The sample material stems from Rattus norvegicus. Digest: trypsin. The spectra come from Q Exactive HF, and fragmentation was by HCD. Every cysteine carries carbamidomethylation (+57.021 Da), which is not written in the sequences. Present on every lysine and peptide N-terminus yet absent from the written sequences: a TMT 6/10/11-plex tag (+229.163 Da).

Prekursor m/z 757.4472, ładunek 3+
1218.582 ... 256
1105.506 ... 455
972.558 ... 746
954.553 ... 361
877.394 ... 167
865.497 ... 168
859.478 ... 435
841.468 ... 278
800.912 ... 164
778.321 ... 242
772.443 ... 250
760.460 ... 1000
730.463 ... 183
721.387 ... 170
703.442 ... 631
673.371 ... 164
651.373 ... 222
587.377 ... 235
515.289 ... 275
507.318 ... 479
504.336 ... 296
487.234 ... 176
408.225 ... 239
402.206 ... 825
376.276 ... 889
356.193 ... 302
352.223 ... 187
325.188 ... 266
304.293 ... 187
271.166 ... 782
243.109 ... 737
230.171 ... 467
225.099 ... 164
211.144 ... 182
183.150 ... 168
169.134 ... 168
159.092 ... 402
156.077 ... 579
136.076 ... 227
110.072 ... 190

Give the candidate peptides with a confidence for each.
{"QSIDVSLPLNTLGPVMK": 0.99}

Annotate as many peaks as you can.
intact tag = 230.171; int(PLN) = 325.188; y4^2 = 352.223; y1 = 376.276; y2 = 507.318; b4 = 673.371; y4 = 703.442; y5 = 760.460; b5 = 772.443; b6-H2O = 841.468; b6 = 859.478; b7-H2O = 954.553; b7 = 972.558